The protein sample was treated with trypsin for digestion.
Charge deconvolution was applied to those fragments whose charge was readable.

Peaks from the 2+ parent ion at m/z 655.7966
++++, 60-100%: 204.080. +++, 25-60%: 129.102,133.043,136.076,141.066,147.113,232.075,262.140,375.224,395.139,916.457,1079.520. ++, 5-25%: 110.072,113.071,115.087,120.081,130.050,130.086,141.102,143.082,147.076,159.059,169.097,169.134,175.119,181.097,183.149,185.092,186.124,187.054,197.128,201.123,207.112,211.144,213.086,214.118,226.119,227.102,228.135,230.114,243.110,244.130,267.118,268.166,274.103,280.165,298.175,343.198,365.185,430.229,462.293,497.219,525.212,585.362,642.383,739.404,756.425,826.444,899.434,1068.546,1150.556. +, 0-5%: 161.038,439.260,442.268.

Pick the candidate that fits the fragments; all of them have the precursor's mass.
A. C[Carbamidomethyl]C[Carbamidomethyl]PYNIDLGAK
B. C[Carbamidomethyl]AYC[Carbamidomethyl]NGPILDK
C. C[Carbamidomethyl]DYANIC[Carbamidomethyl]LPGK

It's B: C[Carbamidomethyl]AYC[Carbamidomethyl]NGPILDK. The b and y ions that match come to 2 for A, 11 for B and 2 for C.

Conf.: very high
Ions assigned:
  129.102 y1-H2O
  130.086 y1-NH3
  133.043 a1
  136.076 imm. Y
  147.113 y1
  183.149 internal PI-CO
  204.080 a2
  211.144 internal PI
  232.075 b2
  244.130 y2-H2O
  262.140 y2
  268.166 internal GPI
  375.224 y3
  395.139 b3
  585.362 y5
  642.383 y6
  739.404 y7-NH3
  756.425 y7
  899.434 y8-NH3
  916.457 y8
  1079.520 y9
  1150.556 y10